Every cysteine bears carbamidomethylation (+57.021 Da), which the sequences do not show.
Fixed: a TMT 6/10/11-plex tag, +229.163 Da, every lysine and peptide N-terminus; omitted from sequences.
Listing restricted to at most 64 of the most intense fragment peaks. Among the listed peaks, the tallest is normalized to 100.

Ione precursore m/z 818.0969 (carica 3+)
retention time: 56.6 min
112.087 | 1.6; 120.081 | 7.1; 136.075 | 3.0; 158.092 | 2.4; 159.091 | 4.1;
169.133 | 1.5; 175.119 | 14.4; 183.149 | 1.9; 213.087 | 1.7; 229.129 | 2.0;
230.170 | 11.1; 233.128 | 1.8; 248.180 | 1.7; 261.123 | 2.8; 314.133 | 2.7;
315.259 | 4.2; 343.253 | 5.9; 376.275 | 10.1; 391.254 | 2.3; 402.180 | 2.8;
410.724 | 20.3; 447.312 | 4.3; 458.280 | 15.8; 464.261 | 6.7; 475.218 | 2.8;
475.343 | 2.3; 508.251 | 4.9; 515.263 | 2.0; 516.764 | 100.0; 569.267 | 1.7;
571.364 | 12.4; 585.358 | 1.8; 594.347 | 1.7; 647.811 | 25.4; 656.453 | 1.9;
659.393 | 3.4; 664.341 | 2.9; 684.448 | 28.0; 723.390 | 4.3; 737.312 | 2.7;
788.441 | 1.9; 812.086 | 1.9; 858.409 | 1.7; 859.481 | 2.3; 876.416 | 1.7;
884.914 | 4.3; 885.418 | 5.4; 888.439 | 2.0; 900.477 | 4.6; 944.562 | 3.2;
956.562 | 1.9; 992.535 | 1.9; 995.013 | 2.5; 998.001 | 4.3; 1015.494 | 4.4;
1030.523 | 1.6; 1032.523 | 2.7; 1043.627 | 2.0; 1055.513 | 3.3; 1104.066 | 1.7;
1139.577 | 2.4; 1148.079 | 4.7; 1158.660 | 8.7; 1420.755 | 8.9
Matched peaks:
R-NH3 immonium	112.087
F immonium	120.081
Y immonium	136.075
y1-NH3	158.092
y1	175.119
int. DP	213.087
y2-NH3	229.129
cleaved tag	230.170
int. PY-CO	233.128
int. PY	261.123
a1	315.259
b1	343.253
y7++	410.724
b2	458.280
y4	464.261
int. PYVD	475.218
y9-NH3++	508.251
y9++	516.764
int. PDRAE	569.267
b3	571.364
y11++	647.811
a4	656.453
y6	664.341
b4	684.448
int. PYVDFD	737.312
p-H2O+++	812.086
y15++	884.914
y15++ isotope	885.418
b6	944.562
b15++	995.013
y17++	998.001
y9-NH3	1015.494
b16++	1030.523
y9	1032.523
b7	1043.627
y18++	1055.513
b17++	1104.066
b18++	1139.577
b8	1158.660
b10	1420.755
Candidate: IDLLPYVDFDPDRAEAFAR
Confidence: very strong
Other contenders: none
Formula: C110[13C]4H171N26[15N]O33 | Calculated mass: 2451.2637 Da | Mass error: +2.1 ppm | Matched intensity: 83% | Protein's organism: Oceanidesulfovibrio marinus | Residues the ladder does not order: P5-Y6, F9-D10, P11-D12, A14-E15

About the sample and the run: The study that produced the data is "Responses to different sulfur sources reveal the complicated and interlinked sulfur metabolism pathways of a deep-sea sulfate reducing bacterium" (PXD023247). Organism(s): Oceanidesulfovibrio marinus. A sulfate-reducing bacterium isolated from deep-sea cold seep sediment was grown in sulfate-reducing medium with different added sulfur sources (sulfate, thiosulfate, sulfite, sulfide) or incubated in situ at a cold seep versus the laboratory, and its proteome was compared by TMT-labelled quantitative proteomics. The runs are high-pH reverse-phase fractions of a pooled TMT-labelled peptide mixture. Conditions of this sample: run type: fraction series; strain: CS1; material: cells. Peptides were produced with trypsin as the protease. Spectra were acquired by HCD fragmentation; the instrument was Q Exactive Plus.